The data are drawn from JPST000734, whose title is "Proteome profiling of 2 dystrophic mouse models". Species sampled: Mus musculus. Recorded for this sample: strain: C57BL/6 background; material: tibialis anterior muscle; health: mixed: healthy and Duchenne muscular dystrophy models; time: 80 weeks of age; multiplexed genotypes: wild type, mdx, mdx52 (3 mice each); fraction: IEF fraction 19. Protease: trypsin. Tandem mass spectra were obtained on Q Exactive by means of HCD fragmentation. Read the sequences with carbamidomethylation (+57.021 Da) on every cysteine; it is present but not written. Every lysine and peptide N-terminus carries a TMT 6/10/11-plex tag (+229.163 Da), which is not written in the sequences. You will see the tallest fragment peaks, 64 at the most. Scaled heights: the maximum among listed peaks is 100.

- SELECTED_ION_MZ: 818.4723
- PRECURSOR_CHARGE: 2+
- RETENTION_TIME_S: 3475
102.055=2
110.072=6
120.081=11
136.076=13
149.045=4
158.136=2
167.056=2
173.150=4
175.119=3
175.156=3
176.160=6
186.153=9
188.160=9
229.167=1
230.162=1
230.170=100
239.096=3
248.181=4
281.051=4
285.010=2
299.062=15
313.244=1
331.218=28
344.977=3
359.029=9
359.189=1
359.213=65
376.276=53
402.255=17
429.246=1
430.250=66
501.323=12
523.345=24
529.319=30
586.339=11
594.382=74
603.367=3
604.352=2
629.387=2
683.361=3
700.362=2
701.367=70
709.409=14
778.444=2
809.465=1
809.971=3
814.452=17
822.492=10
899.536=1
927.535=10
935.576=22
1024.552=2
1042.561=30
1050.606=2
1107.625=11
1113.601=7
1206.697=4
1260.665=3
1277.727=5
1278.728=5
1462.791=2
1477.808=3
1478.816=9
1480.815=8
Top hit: EAVGDLLDAFK (99%)
PTMs: only the fixed ones
Chemical formula: C69[13C]8H124N14[15N]2O22
Monoisotopic mass: 1634.9285 Da
Mass error: +0.9 ppm
Explained intensity: 83%
Backbone bonds with an ion: 10 of 10
From protein: Eukaryotic translation initiation factor 4 gamma 1 (Eif4g1, Q6NZJ6)
Position in protein: 529-539
Organism: Mus musculus
Residues whose order the peaks leave open: none
Peak identities:
- 102.055: imm(E)
- 120.081: imm(F)
- 230.170: tag ion
- 331.218: a(1)
- 359.213: b(1)
- 376.276: y(1)
- 402.255: a(2)
- 430.250: b(2)
- 501.323: a(3)
- 523.345: y(2)
- 529.319: b(3)
- 586.339: b(4)
- 594.382: y(3)
- 683.361: b(5)-H2O
- 701.367: b(5)
- 709.409: y(4)
- 809.465: prec-H2O^2
- 814.452: b(6)
- 822.492: y(5)
- 899.536: a(7)
- 927.535: b(7)
- 935.576: y(6)
- 1024.552: b(8)-H2O
- 1042.561: b(8)
- 1050.606: y(7)
- 1107.625: y(8)
- 1113.601: b(9)
- 1206.697: y(9)
- 1260.665: b(10)
- 1277.727: y(10)
- 1278.728: y(10) iso1